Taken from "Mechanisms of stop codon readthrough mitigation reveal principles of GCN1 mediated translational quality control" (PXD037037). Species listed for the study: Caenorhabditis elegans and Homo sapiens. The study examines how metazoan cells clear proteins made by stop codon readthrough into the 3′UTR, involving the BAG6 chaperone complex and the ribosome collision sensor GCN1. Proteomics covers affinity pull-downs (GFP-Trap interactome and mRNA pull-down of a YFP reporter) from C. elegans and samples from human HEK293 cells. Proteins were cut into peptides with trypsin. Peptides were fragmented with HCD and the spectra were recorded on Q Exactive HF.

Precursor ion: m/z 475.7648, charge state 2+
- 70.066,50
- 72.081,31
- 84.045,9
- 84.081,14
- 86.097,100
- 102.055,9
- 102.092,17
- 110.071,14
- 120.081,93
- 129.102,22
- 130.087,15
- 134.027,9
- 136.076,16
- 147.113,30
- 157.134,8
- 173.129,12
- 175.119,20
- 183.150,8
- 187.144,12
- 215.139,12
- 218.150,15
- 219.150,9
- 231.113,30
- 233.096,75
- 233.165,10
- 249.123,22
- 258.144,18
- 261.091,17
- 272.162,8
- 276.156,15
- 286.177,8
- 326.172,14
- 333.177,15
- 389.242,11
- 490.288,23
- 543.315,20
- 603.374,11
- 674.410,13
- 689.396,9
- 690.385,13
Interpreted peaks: 84.045 Imm-E-18; 84.081 Imm-K-17; 86.097 Imm-L/I; 102.055 a_1; 120.081 Imm-F; 129.102 y_1-18; 130.087 y_1-17; 147.113 y_1; 187.144 int. LT-28; 215.139 int. LT; 249.123 a_2; 258.144 y_2-18; 276.156 y_2; 286.177 int. ALT; 389.242 y_3; 490.288 y_4; 603.374 y_5; 674.410 y_6
Best candidate: EFALTLEK
Reliability: 0.99
Modifications: none; Precursor mass error: +3.2 ppm; Share of listed intensity explained: 51%; Bond coverage: 6 of 7; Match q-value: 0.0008; Species: Caenorhabditis elegans; Precursor neutral mass: 949.515 Da; Residues the ladder does not order: E1-F2